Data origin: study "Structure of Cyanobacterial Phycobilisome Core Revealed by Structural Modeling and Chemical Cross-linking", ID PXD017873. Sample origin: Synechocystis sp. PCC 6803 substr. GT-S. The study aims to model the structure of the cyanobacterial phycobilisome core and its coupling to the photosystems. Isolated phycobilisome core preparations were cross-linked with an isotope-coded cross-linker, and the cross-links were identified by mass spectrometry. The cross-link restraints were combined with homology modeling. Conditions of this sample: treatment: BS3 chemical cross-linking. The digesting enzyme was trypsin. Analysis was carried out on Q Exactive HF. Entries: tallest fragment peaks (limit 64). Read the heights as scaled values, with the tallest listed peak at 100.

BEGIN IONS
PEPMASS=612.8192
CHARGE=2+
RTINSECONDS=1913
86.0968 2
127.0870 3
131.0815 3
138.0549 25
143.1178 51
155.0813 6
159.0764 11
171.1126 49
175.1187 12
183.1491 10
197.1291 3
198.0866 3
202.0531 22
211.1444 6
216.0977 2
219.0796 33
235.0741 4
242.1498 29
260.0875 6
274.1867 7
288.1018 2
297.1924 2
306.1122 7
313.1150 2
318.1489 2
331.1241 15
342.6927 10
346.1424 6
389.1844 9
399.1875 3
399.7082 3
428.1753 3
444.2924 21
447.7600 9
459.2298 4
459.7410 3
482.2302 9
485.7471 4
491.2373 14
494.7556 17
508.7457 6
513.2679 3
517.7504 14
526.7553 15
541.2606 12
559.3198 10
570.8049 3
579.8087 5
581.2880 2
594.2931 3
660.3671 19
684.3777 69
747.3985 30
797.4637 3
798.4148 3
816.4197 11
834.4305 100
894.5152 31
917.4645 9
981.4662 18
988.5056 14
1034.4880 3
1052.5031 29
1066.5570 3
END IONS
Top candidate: ASGDPIPQNVAR
Confidence: confident
Other contenders: none found
Modifications: none | Formula: C51H85N17O18 | Monoisotopic mass: 1223.6258 Da | Error: -1.6 ppm | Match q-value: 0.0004 | Protein's organism: Synechocystis sp. | Observed mass: 1223.624 Da | Specificity: one end was not made by the enzyme
Fragment ions: immonium L/I at 86.0968; a2 at 131.0815; b2 at 159.0764; y1 at 175.1187; b3-H2O at 198.0866; b3 at 216.0977; internal SGD at 260.0875; b4-H2O at 313.1150; b4 at 331.1241; y6++ at 342.6927; b5 at 428.1753; y8++ at 447.7600; a6 at 513.2679; b6 at 541.2606; y6 at 684.3777; y7 at 797.4637; y8 at 894.5152; y10 at 1066.5570